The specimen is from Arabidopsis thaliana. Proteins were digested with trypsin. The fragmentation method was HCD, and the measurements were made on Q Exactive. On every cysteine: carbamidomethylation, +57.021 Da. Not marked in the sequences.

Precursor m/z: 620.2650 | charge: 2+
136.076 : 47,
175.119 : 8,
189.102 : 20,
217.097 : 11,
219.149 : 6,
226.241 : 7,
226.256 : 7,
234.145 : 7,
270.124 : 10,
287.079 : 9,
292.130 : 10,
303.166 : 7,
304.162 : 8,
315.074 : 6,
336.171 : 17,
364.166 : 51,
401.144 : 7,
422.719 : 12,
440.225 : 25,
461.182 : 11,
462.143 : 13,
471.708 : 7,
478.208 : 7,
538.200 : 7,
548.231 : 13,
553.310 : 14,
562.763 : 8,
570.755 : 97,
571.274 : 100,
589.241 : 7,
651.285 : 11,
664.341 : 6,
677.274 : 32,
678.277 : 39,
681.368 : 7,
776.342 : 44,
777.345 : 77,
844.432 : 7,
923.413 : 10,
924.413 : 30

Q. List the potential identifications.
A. (-17.03)-QWYQLHS(+79.97)SK
Match confidence: 85%
Competing matches: (-17.03)-QWYQLHSS(+79.97)K, probability 15%
Positional isomers that this scan does not fully resolve.

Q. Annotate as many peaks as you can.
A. imm. Y at 136.076, y2+ at 234.145, a2+ at 270.124, y3-H3PO4+ at 303.166, y3+ at 401.144, y7-H3PO4++ at 422.719, y4-H3PO4+ at 440.225, b3+ at 461.182, y7++ at 471.708, internal WYQ at 478.208, y4+ at 538.200, y5-H3PO4+ at 553.310, precursor-H3PO4++ at 571.274, b4+ at 589.241, y5+ at 651.285, y6-H3PO4+ at 681.368, y7-H3PO4+ at 844.432

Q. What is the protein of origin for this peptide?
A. UDENN domain-containing protein (At2g20320, A0A5S9WZH8), residues 323 to 331 (other genes whose proteins hold it: 4).

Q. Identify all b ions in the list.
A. b3 and b4.

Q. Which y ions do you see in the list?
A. y2, y3, y4, y5 and y7.

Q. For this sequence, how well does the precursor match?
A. The m/z should be 620.2633 in theory, so the error is +2.7 ppm.